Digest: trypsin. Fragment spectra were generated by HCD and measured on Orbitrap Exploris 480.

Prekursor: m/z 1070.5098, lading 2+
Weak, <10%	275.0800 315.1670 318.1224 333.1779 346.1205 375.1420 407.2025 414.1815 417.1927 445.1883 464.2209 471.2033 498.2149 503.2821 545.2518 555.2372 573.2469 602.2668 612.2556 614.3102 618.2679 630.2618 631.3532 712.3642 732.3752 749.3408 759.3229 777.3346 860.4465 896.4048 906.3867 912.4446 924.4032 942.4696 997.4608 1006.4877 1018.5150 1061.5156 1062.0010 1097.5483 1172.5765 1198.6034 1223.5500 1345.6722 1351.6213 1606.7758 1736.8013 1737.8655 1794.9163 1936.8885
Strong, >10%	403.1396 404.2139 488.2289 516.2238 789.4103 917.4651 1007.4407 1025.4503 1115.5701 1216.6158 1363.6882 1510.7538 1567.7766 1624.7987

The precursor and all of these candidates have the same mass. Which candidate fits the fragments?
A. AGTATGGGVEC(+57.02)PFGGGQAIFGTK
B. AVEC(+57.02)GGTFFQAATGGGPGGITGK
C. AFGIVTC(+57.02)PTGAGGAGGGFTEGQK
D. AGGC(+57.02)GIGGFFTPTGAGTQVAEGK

AGGC(+57.02)GIGGFFTPTGAGTQVAEGK, choice D.

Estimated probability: 99%
Identified fragments:
* 333.1779 = y3
* 404.2139 = y4
* 503.2821 = y5
* 789.4103 = y8
* 860.4465 = y9
* 917.4651 = y10
* 1018.5150 = y11
* 1115.5701 = y12
* 1216.6158 = y13
* 1363.6882 = y14
* 1510.7538 = y15
* 1567.7766 = y16
* 1624.7987 = y17
* 1794.9163 = y19
* 1006.4877 = y21++
* 346.1205 = b4
* 403.1396 = b5
* 516.2238 = b6
* 573.2469 = b7
* 630.2618 = b8
* 777.3346 = b9
* 924.4032 = b10
* 1025.4503 = b11
* 1223.5500 = b13
* 1351.6213 = b15
* 1736.8013 = b19
* 1936.8885 = b21
* 315.1670 = y3-H2O
* 614.3102 = y6-NH3
* 1198.6034 = y13-H2O
* 1345.6722 = y14-H2O
* 1606.7758 = y17-H2O
* 498.2149 = b6-H2O
* 555.2372 = b7-H2O
* 612.2556 = b8-H2O
* 759.3229 = b9-H2O
* 906.3867 = b10-H2O
* 1007.4407 = b11-H2O
* 318.1224 = a4
* 375.1420 = a5
* 488.2289 = a6
* 545.2518 = a7
* 749.3408 = a9
* 896.4048 = a10
* 997.4608 = a11
* 1062.0010 = parent-NH3++
* 275.0800 = int GGC(+57.02)